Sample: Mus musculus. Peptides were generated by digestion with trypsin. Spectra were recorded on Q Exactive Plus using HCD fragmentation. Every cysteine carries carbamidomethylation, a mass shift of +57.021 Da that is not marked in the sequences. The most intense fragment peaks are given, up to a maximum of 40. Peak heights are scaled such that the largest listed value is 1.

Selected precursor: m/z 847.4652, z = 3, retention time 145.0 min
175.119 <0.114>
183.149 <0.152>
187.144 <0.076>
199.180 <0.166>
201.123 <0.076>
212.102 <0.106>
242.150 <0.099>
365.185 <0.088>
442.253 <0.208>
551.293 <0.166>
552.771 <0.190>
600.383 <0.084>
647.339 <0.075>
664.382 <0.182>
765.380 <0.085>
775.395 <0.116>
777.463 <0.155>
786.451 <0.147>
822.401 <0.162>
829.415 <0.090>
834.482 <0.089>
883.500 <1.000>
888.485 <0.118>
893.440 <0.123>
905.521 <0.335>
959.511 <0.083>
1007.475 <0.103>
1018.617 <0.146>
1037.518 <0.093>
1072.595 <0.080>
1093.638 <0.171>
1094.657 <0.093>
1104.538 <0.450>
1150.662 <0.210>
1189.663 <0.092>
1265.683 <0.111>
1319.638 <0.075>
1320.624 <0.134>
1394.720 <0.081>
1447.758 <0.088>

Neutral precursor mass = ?
M = (m/z − 1.00728) × 3 = 2539.374 Da.

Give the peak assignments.
y1 at 175.119, y5 at 600.383, y7 at 786.451, y8 at 883.500, y8^2+ at 442.253, y10 at 1093.638, y11 at 1150.662, y12 at 1265.683, y13 at 1394.720, b6 at 551.293, b7 at 664.382, b8 at 777.463, b9 at 834.482, b10 at 905.521, b11 at 1018.617, b15 at 1447.758, internal-LQ at 242.150

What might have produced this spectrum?
AATHGLILGALQEDGPLPGELAQLR 99%

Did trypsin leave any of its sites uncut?
No missed sites.